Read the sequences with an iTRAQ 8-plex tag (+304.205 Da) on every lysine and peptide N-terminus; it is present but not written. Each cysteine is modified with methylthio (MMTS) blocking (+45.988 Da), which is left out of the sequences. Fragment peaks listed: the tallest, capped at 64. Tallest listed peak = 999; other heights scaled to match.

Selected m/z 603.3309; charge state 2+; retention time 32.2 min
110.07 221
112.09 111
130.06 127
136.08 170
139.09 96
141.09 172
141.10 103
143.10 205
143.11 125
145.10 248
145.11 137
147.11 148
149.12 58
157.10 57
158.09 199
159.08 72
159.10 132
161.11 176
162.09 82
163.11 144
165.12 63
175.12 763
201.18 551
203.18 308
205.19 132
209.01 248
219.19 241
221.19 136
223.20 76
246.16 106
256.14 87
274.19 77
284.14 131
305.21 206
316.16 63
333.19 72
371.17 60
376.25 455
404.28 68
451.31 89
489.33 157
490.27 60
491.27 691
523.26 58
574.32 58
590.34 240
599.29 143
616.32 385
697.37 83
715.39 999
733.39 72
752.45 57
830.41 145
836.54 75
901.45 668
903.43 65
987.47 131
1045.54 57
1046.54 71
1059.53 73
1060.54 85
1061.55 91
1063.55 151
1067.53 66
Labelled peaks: 112.09 imm R-NH3; 158.09 y1-NH3; 175.12 y1; 246.16 y2; 305.21 cleaved tag; 316.16 y3-NH3; 333.19 y3; 371.17 internal PWS; 376.25 b1; 491.27 b2; 590.34 b3; 599.29 y5-NH3; 616.32 y5; 697.37 y6-H2O; 715.39 y6; 830.41 y7
First choice: ADVPWSAR [very high, 99%]
Modifications: only the fixed ones; Monoisotopic mass: 1204.6507 Da; Mass error: -2.9 ppm; Bonds covered: 6 of 7; Neutral mass: 1204.647 Da; Order not fixed by the main ion series: P4-W5

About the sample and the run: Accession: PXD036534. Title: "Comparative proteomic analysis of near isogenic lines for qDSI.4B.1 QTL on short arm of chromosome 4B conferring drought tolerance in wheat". Organism of origin: Triticum aestivum. Recorded for this sample: strain: near-isogenic line pair qDSI.4B.1-8; material: flag leaf; time: 7 days after anthesis; fraction: 8. Protease for the digest: trypsin. Analysis was carried out on Q Exactive HF.